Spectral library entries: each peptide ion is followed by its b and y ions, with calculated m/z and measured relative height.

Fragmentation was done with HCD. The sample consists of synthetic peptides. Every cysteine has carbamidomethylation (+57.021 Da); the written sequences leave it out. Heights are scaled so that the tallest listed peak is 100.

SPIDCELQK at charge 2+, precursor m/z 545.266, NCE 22
147.113 19 y1
185.092 36 b2
275.171 9 y2
298.176 22 b3
339.168 1 y5²⁺
388.255 7 y3
413.203 15 b4
453.223 34 y7²⁺
501.750 100 y8²⁺
517.298 3 y4
573.234 3 b5
677.329 22 y5
702.276 6 b6
792.356 70 y6
815.360 8 b7
905.440 43 y7
943.419 11 b8
1002.492 1 y8

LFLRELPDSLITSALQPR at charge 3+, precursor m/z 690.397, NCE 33
175.119 7 y1
257.161 1 y4²⁺
261.160 7 b2
272.172 17 y2
374.244 3 b3
400.230 11 y3
435.266 1 b7²⁺
492.779 3 b8²⁺
513.314 24 y4
536.295 11 b9²⁺
584.352 22 y5
592.837 5 b10²⁺
659.388 2 b5
671.383 40 y6
699.903 2 b12²⁺
772.431 100 y7
885.515 23 y8
905.015 1 y16²⁺
984.551 12 b8
998.599 1 y9
1071.583 27 b9
1184.667 38 b10
1297.751 4 b11

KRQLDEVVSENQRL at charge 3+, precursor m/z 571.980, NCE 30
132.102 4 y1
285.203 2 b2
288.203 3 y2
321.190 11 b5²⁺
373.693 5 y6²⁺
385.711 19 b6²⁺
413.262 2 b3
416.262 4 y3
423.227 7 y7²⁺
435.246 59 b7²⁺
484.780 20 b8²⁺
526.346 2 b4
528.296 9 b9²⁺
530.305 21 y4
592.817 3 b10²⁺
641.373 8 b5
649.839 2 b11²⁺
659.347 21 y5
746.379 100 y6
770.416 20 b6
791.918 11 b13²⁺
793.418 15 y13²⁺
845.448 38 y7
869.484 30 b7
944.516 3 y8
968.552 6 b8

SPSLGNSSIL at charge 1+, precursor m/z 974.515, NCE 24
185.092 1 b2
272.124 2 b3
332.218 1 y3
385.208 5 b4
442.230 7 b5
533.293 4 y5
556.273 27 b6
590.314 14 y6
643.305 31 b7
703.398 17 y7
730.337 28 b8
790.430 17 y8
843.421 100 b9
887.483 5 y9

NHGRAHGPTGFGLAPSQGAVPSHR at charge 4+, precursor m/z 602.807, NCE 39
175.119 29 y1
248.635 12 y4²⁺
252.109 18 b2
298.169 2 y5²⁺
312.178 6 y2
365.678 13 b7²⁺
399.210 10 y3
464.728 5 b9²⁺
465.232 6 b4
493.239 13 b10²⁺
496.263 100 y4
518.270 5 y10²⁺
536.269 6 b5
566.773 12 b11²⁺
581.620 2 b18³⁺
595.284 85 b12²⁺
638.322 23 b20³⁺
638.841 6 y13²⁺
651.826 50 b13²⁺
666.368 11 y6
673.328 24 b6
687.345 48 b14²⁺
723.390 51 y7
730.349 10 b7
779.387 3 b16²⁺
851.448 11 y8
871.927 4 b18²⁺
938.480 20 y9
985.471 3 b10
1035.533 9 y10
1189.561 2 b12
1373.682 4 b14

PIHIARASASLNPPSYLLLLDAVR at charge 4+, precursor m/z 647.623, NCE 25
175.119 9 y1
211.144 3 b2
274.187 6 y2
343.713 4 y6²⁺
345.224 16 y3
348.203 3 b3
400.255 6 y7²⁺
411.235 2 b12³⁺
443.586 2 b13³⁺
460.251 67 y4
502.785 4 b10²⁺
504.948 5 b15³⁺
559.327 14 b11²⁺
573.336 100 y5
596.997 22 b17³⁺
616.349 79 b12²⁺
634.691 16 b18³⁺
664.875 6 b13²⁺
672.386 6 b19³⁺
678.898 22 y12²⁺
686.420 86 y6
688.425 7 b6
713.402 2 b14²⁺
735.919 2 y13²⁺
748.423 24 b21³⁺
756.918 16 b15²⁺
799.504 51 y7
835.977 2 y15²⁺
838.449 44 b16²⁺
894.991 69 b17²⁺
912.588 10 y8
951.533 32 b18²⁺
1004.564 2 b10
1008.075 7 b19²⁺
1075.651 2 y9
1117.648 6 b11
1162.683 2 y10
1231.691 25 b12
1259.736 3 y11